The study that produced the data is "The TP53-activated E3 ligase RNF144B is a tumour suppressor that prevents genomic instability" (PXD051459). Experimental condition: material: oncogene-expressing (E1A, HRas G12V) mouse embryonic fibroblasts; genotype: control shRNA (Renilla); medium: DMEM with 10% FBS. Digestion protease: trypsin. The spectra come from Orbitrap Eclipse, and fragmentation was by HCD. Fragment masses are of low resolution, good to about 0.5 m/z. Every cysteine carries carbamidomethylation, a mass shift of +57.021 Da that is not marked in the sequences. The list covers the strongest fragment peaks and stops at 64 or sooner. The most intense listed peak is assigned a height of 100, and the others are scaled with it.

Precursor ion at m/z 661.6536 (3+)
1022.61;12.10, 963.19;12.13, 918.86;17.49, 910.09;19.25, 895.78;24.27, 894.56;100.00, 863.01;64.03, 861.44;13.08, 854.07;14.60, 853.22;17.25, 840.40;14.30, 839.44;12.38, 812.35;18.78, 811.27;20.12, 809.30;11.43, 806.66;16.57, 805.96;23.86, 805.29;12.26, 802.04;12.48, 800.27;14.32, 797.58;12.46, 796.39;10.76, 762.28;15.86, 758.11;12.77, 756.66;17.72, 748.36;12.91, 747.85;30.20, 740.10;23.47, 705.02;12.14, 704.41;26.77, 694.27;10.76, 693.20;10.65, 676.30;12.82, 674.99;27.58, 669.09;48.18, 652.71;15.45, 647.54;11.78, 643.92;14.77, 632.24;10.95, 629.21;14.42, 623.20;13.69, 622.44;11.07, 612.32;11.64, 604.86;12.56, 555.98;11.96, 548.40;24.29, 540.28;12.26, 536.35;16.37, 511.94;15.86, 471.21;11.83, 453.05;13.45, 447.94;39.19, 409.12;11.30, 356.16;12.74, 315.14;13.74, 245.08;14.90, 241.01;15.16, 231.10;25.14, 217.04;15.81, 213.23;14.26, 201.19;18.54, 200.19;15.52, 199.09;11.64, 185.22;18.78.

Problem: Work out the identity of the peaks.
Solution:
mz,ion
409.12,y3
555.98,y4
669.09,y5
740.10,y6
894.56,y8
447.94,y8(2+)
511.94,y9(2+)
704.41,y13(2+)
747.85,y14(2+)
805.29,y15(2+)
863.01,y16(2+)
861.44,b16(2+)

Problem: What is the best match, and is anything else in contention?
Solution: EEDDSANSLKPGALFFSR
Confidence in the match: 0.99
Could also be: nothing close

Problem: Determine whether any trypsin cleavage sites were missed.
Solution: There are none.